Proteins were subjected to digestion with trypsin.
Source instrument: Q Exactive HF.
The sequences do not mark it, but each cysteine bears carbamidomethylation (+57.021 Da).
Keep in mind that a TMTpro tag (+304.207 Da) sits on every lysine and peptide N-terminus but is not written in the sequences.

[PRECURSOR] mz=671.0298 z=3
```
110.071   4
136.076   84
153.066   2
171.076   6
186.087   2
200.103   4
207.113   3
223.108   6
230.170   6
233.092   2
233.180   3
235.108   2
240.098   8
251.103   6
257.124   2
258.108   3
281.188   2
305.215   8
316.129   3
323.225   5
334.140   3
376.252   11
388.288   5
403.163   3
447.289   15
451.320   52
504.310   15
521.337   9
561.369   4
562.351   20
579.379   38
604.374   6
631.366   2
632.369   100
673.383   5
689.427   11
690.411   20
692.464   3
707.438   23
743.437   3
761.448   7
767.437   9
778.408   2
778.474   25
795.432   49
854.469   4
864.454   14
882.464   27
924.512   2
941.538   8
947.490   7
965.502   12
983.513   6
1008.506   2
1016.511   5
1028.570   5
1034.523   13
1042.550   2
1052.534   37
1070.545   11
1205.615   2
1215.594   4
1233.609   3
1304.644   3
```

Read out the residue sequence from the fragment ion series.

For precursor m/z 671.0298 and charge 3+: neutral mass 2010.068 Da.

With water plus a proton (19.018) as the starting point, the y ladder from the C-terminus reads:
y1 451.320: +432.302 = K(+304.21)
y2 579.379: +128.059 = Q
y3 707.438: +128.059 = Q
y4 778.474: +71.036 = A
y5 941.538: +163.064 = Y
y6 1028.570: +87.032 = S
Delta mass, final y ion to intact peptide (MH+): 982.50 = a stretch of undetermined residues

b ladder from the N-terminus, baseline proton = 1.007:
b1 376.252: +375.245 = A with the terminal +304.21
b2 447.289: +71.037 = A
b3 504.310: +57.021 = G
b4 632.369: +128.059 = Q
b5 795.432: +163.063 = Y
b6 882.464: +87.032 = S
b7 983.513: +101.049 = T
b8 1070.545: +87.032 = S
b9 1233.609: +163.064 = Y
b10 1304.644: +71.035 = A
MH+ minus water minus the last b ion: 688.42 = a stretch of undetermined residues

Record: peptide AAGQYSTSYAQQK, matched; mass 2010.067 Da, calculated.

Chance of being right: 99%
Peaks accounted for: 632.369 [b4]; 136.076 [Imm-Y]; 451.320 [y1]; 795.432 [b5]; 579.379 [y2]; 1052.534 [b8-H2O]; 882.464 [b6]; 778.474 [y4]; 707.438 [y3]; 562.351 [y2-NH3]; 690.411 [y3-NH3]; 447.289 [b2]; 504.310 [b3]; 864.454 [b6-H2O]; 965.502 [b7-H2O]; 689.427 [y3-H2O]; 376.252 [b1]; 1070.545 [b8]; 767.437 [a5]; 941.538 [y5]; 305.215 [intact tag]; 761.448 [y4-NH3]; 983.513 [b7]; 223.108 [YS-CO internal]; 251.103 [YS internal]; 604.374 [a4]; 1028.570 [y6]; 200.103 [AQ internal]; 1215.594 [b9-H2O]; 854.469 [a6]; 561.369 [y2-H2O]; 1304.644 [b10]; 207.113 [YA-CO internal]; 1233.609 [b9]; 1042.550 [a8]; 257.124 [QQ internal]; 1205.615 [a9]; 233.092 [YS-H2O internal]; 186.087 [GQ internal]; 924.512 [y5-NH3]; 235.108 [YA internal]; 778.408 [b5-NH3]